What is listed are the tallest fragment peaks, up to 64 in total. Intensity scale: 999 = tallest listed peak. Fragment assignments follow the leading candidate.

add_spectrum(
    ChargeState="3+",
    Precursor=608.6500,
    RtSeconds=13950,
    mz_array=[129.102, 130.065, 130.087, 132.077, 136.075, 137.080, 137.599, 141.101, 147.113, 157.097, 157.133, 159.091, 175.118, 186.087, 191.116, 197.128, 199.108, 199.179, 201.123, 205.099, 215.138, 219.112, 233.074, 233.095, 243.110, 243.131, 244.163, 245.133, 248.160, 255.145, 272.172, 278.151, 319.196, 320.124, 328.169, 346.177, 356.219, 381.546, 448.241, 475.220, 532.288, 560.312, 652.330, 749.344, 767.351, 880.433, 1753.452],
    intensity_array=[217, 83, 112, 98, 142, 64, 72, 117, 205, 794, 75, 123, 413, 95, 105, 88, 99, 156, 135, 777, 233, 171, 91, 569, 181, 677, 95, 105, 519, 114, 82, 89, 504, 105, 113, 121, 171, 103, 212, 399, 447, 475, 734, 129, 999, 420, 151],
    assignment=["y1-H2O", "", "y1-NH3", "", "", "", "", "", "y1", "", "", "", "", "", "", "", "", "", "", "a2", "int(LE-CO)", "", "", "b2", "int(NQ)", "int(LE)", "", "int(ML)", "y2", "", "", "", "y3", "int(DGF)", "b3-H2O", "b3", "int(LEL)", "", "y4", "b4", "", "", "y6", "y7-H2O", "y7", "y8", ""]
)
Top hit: TMLELLNQLDGFEATK as its M+1 isotope
Confidence: strong
Chemical formula: C80H131N19O27S
Intensity explained: 63%
Protein match: 26S proteasome regulatory subunit 8 (PSMC5, P62195)
Species: Homo sapiens
Order not shown by the fragments: T1-M2, L5-Q8, G11-F12

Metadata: The sample under study is from Homo sapiens. Digestion protease: trypsin. For these spectra the fragmentation method was HCD.